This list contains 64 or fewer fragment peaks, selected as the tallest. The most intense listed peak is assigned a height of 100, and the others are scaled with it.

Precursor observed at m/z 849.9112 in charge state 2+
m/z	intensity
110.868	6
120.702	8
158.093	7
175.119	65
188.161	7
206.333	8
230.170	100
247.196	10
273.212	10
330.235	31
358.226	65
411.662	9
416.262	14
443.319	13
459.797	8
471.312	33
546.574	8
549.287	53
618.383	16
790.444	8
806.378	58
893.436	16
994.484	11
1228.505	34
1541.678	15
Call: (tmt)-QIFC(cam)DTC(cam)EAVAR (prob. 0.99)
Modifications: a TMT 6/10/11-plex tag on the N-terminus, carbamidomethylation on C4 and carbamidomethylation on C7 | Elemental formula: C68[13C]4H116N19[15N]O23S2 | Precursor error: +0.6 ppm | Intensity explained: 75% | Cleavages seen: 7 of 11 | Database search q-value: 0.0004 | Measured neutral mass: 1697.808 Da | Termini: one end was not made by the enzyme
Identified fragments: 230.170 intact tag, 175.119 y1, 358.226 b1, 806.378 y7, 1228.505 y10, 471.312 b2, 330.235 a1, 893.436 b5, 618.383 b3, 416.262 y4, 443.319 a2, 994.484 b6, 158.093 y1-NH3

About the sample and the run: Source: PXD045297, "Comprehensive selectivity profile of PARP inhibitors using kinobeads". Sampled organism(s): Homo sapiens. Lysate mix (HEK293, K-562, placenta, HepG2) incubated with kinobeads and inhibitor dose series (30 uM start, 5-fold dilution); TMT labelled, no offline fractionation, Orbitrap LC-MS/MS. The sample: material: lysate mix of HEK293, K-562, HepG2 cells and placenta; method: kinobeads pull-down, TMT labelled. The proteins were cleaved with trypsin.